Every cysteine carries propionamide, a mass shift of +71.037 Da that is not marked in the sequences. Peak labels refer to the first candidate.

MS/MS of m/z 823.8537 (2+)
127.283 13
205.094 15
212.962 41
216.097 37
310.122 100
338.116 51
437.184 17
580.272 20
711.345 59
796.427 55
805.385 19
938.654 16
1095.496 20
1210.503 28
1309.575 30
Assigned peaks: y5 580.27 | y10 1095.50 | y11 +D 1210.50 | y12 +V 1309.58 | b2 +CY 338.12 | b3 +V 437.18 | y7-17 805.39 | a2 310.12
Assignment: CYVDGSEEIGNDFK, probability 90%
Molecular formula: C70H103N17O27S; Intensity explained: 55%; Source protein: Coxsackievirus and adenovirus receptor homolog (CXADR, Q8WMV3); Residues the ladder does not order: C1-Y2, G5-I9, G10-K14

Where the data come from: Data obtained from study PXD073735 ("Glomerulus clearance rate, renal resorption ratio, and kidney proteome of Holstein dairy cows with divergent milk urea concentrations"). Derived from Bos taurus. Sample details: strain: German Holstein; material: kidney cortex and medulla; medium: total mixed ration, 15% crude protein. The digestion used trypsin. Tandem mass spectra were obtained on Q Exactive HF.